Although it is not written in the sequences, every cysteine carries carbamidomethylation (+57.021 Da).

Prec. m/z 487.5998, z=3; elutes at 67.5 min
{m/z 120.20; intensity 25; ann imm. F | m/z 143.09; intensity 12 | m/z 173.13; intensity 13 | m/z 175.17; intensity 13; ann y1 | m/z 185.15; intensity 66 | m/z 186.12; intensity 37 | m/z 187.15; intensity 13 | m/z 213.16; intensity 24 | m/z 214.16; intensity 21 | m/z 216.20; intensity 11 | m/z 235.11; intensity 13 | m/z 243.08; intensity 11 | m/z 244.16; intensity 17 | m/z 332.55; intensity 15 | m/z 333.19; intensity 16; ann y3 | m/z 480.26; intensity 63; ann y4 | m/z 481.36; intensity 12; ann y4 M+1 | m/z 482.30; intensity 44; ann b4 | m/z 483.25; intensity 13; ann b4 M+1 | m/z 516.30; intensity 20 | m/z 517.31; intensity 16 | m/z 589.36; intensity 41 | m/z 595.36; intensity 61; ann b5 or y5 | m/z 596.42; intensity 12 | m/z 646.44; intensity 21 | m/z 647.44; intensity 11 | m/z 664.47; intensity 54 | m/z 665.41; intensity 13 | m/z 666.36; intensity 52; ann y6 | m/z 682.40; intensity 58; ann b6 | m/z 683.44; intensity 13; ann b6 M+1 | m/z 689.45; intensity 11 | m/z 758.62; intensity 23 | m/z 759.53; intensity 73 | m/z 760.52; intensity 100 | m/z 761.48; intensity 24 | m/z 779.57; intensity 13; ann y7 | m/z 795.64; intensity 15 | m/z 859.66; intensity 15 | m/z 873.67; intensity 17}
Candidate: RLPDLSIADFGTR
Match confidence: very strong, 99%
Modifications: none | Calculated monoisotopic mass: 1459.7783 Da | Precursor mass error: -0.5 ppm | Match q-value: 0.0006 | Taxon: Methylorubrum extorquens | Observed mass: 1459.778 Da | Order not shown by the fragments: R1-D4, L5-S6, A8-D9, G11-T12

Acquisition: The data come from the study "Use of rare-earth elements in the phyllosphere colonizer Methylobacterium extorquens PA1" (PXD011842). The sample analysed here came from Methylorubrum extorquens PA1. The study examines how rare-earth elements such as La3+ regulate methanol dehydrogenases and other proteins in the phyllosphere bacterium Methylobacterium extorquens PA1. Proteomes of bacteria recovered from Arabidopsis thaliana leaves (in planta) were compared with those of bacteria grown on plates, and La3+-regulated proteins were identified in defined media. The proteins had been digested by trypsin. Instrument used: Orbitrap Fusion. Fragmentation used: HCD. MS2 resolution: low (0.5 m/z tolerance).